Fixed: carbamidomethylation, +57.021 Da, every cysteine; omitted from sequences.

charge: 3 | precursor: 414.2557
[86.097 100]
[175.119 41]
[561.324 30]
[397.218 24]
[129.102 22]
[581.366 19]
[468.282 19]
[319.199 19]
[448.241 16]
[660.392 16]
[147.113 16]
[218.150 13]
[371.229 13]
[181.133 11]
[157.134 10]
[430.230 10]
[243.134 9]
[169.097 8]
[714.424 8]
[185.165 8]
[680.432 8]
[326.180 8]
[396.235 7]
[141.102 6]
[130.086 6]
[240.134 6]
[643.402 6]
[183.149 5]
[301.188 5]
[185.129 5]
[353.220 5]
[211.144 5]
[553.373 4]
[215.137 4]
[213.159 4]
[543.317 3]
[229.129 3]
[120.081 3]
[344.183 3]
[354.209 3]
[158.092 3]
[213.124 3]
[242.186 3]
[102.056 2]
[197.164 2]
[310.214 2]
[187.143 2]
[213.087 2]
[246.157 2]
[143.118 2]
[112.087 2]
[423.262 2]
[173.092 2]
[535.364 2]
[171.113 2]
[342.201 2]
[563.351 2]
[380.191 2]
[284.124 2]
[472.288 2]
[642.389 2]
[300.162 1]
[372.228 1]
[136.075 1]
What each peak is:
86.097  immonium L/I
102.056  immonium E
129.102  y1-H2O
130.086  y1-NH3
147.113  y1
173.092  TA internal
183.149  PI-CO internal
185.165  IV-CO internal
211.144  PI internal
213.159  IV internal
215.137  IE-CO internal
218.150  y2
242.186  b2
243.134  IE internal
301.188  y3-H2O
310.214  PIV internal
319.199  y3
342.201  VLE internal
344.183  LET internal
353.220  b3-H2O
371.229  b3
430.230  y4-H2O
448.241  y4
468.282  b4
543.317  y5-H2O
553.373  a5
561.324  y5
563.351  b5-H2O
581.366  b5
660.392  y6
680.432  b6
Proposed peptide: KIEPIVLETAK (confident)
Mods: none | Bonds covered: 9 of 10 | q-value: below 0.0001 | Observed mass: 1239.745 Da | Order taken from the database: K1-I2

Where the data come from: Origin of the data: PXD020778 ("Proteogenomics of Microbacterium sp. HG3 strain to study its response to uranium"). Sample organism: Microbacterium sp. The digest was prepared with trypsin. The mass spectrometer was Q Exactive HF.